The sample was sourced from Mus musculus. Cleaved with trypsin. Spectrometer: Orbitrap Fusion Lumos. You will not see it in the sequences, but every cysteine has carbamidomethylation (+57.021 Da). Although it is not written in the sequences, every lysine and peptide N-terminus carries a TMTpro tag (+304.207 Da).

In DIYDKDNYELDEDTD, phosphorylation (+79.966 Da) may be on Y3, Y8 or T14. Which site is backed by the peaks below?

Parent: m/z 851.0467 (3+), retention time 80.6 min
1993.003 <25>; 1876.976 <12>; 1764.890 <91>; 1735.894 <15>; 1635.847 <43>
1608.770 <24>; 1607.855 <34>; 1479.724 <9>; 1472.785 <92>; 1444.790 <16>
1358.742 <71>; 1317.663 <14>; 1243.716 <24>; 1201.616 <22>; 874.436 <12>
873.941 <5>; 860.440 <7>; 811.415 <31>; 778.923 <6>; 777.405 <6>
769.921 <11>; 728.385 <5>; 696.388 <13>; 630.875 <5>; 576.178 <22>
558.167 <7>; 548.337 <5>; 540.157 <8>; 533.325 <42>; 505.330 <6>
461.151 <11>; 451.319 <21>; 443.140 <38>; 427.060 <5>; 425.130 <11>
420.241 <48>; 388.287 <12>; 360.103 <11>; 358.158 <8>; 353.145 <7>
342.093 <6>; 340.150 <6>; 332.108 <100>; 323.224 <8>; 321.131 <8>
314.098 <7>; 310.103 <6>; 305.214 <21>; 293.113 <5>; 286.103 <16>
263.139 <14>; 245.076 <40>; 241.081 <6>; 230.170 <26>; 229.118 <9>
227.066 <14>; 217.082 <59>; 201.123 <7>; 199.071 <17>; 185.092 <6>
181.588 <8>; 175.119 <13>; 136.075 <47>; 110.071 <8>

The modified residue is T14: DIYDKDNYELDEDT[Phospho]D. Placement on T14 fits b8 at 1635.847, b9 at 1764.890 and b11 at 1993.003; placement on Y8 does not. b6 at 1358.742, b7 at 1472.785 and b9 at 1764.890: consistent with T14, not with Y3.

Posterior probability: 99%
Fragment annotation: y3-H3PO4 = 332.11 | b7 = 1472.79 | b9 = 1764.89 | b6 = 1358.74 | y2-H3PO4 = 217.08 | b1 = 420.24 | imm Y = 136.08 | b8 = 1635.85 | b2 = 533.33 | internal DE = 245.08 | a8 = 1607.86 | b4 = 811.42 | b11 = 1993.00 | b5 = 1243.72 | y5-H3PO4 = 576.18 | whole tag = 305.21 | a7 = 1444.79 | internal DE-H2O = 227.07 | b3 = 696.39 | b9-NH3++ = 874.44 | internal DED = 360.10 | y4-H3PO4 = 461.15 | internal LD = 229.12 | internal ELD = 358.16 | internal LD-CO = 201.12 | internal DKDN = 777.41 | a2 = 505.33 | internal DED-H2O = 342.09 | internal ELD-H2O = 340.15 | b7-NH3++ = 728.39 | internal YE = 293.11 | internal DK = 548.34 | b9-H2O++ = 873.94